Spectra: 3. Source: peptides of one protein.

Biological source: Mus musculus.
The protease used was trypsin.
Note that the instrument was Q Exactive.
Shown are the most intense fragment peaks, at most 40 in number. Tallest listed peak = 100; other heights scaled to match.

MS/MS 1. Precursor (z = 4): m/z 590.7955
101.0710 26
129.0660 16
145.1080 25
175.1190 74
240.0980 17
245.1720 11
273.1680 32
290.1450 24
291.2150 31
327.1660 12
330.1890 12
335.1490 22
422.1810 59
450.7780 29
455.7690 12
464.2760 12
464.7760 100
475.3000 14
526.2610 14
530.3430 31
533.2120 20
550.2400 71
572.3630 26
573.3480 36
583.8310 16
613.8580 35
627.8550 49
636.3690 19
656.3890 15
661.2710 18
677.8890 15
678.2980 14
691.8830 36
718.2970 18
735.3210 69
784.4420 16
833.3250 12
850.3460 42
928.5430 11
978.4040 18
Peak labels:
175.1190	y1
335.1490	y2
422.1810	y3
550.2400	y4
678.2980	y5
735.3210	y6
850.3460	y7
978.4040	y8
273.1680	b1
330.1890	b2
928.5430	b6
464.7760	b6^2
627.8550	b10^2
691.8830	b11^2
533.2120	y4-17
661.2710	y5-17
718.2970	y6-17
833.3250	y7-17
455.7690	b6-18^2
245.1720	a1
129.0660	internal GA
327.1660	internal PQT
101.0710	Q immonium
145.1080	whole tag
Assignment: [iTRAQ4plex]-QGPQTK[iTRAQ4plex]PTGAQQDGQQSC[Carbamidomethyl]R [secure, 99%]

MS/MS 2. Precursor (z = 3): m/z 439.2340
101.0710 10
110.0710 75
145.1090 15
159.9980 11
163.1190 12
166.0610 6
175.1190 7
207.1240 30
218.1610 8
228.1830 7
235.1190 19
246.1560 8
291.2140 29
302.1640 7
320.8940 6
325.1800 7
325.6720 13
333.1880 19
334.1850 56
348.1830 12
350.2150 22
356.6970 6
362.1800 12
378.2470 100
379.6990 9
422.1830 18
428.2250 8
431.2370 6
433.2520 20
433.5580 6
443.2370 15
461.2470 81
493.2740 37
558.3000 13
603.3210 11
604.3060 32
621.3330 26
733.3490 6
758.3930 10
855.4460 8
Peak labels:
291.2140	y1
378.2470	y2
493.2740	y3
621.3330	y4
758.3930	y5
379.6990	y5^2
855.4460	y6
428.2250	y6^2
246.1560	b1
333.1880	b2
461.2470	b3
558.3000	b4
348.1830	b5^2
603.3210	y4-18
604.3060	y4-17
302.1640	y4-18^2
443.2370	b3-18
218.1610	a1
433.2520	a3
433.5580	precursor-17^3
207.1240	internal PH-28
235.1190	internal PH
101.0710	Q immonium
110.0710	H immonium
145.1090	whole tag
Assignment: [iTRAQ4plex]-TSQPHQDSK[iTRAQ4plex] [secure, 99%]

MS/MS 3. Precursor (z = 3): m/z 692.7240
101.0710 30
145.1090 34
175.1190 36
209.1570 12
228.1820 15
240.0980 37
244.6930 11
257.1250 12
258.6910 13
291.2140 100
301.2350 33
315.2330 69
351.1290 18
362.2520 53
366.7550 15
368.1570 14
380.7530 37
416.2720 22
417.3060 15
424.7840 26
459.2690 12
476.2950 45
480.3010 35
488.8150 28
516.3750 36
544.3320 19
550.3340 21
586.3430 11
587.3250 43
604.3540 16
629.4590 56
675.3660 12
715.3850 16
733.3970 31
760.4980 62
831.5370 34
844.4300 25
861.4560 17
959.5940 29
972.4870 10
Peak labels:
291.2140	y1
362.2520	y2
476.2950	y3
604.3540	y4
733.3970	y5
861.4560	y6
417.3060	b1
209.1570	b1^2
516.3750	b2
258.6910	b2^2
629.4590	b3
315.2330	b3^2
760.4980	b4
380.7530	b4^2
831.5370	b5
416.2720	b5^2
959.5940	b6
480.3010	b6^2
544.3320	b7^2
459.2690	y3-17
586.3430	y4-18
587.3250	y4-17
715.3850	y5-18
844.4300	y6-17
972.4870	y7-17
257.1250	internal QQ
101.0710	Q immonium
145.1090	whole tag
Assignment: [iTRAQ4plex]-K[iTRAQ4plex]VLMAQQQQEQNAK[iTRAQ4plex] [secure, 99%]

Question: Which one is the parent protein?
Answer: Coiled coil domain containing 200 (Ccdc200, A0A1B0GSX1).

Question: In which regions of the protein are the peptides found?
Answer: KVLMAQQQQEQNAK (20-33), TSQPHQDSK (45-53), QGPQTKPTGAQQDGQQSCR (118-136).

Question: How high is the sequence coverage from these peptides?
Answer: 24% coverage, from 42 of 172 residues.